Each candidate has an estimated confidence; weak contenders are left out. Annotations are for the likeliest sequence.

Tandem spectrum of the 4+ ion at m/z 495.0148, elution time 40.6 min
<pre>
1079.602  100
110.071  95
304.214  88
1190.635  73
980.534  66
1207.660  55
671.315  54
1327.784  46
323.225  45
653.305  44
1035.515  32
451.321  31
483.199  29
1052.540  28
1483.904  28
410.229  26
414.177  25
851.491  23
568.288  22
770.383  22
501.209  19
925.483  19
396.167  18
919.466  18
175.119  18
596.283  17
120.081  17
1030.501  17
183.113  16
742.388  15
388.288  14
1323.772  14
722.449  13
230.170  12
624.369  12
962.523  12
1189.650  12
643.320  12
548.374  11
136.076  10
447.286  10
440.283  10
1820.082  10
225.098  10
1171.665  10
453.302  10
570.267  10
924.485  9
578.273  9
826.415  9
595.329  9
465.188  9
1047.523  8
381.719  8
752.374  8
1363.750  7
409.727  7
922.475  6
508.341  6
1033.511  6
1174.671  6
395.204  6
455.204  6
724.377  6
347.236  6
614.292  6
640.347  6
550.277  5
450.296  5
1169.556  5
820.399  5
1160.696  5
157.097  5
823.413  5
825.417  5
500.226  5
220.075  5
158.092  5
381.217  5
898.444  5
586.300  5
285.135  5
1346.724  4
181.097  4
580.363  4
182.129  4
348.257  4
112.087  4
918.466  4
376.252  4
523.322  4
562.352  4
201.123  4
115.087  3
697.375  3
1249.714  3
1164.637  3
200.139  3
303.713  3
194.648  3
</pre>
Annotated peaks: y1 +R = 175.119, y2(2+) +K[TMTpro] = 304.214, y3 +D = 722.449, y4 +E = 851.491, y5 +E = 980.534, y6 +V = 1079.602, y7 +Q = 1207.660, y9 +GV = 1363.750, b3 +EFH = 414.177, b4 +S = 501.209, b5 +I = 614.292, b6 +G = 671.315, b7 +V = 770.383, b8 +Q = 898.444, y1-17 = 158.092, y5-18 = 962.523, y7-18 = 1189.650, y7-17 = 1190.635, y7-18(2+) = 595.329, y9-17 = 1346.724, b3-18 = 396.167, b4-18 = 483.199, b5-18 = 596.283, b6-18 = 653.305, b7-18 = 752.374, a5 = 586.300, a6 = 643.320, a7 = 742.388, int GV = 157.097, int SI-18 = 183.113, int SI = 201.123, int HS = 225.098, int FH = 285.135, int HSIG = 395.204, imm. H = 110.071, imm. R-17 = 112.087, imm. F = 120.081
Proposed peptide: EFHSIGVQVEEDK[TMTpro]R
Posterior probability: 99%
PTMs: a TMTpro tag on K13
Molecular formula: C80[13C]7H138N22[15N]2O28
Mass error: +0.7 ppm
Explained intensity: 58%
Protein: Disks large-associated protein 3 (Dlgap3, P97838)
Protein positions: 652-665

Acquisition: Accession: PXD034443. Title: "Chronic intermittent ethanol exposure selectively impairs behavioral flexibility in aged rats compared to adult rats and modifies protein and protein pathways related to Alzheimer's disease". The sample originates from Rattus norvegicus. Experimental condition: material: hippocampus; time: young adult (8 weeks old at start); tmt mix: ethanol gavage and water gavage rats; fraction: 11. Protease: trypsin. Mass spectrometer used: Q Exactive HF.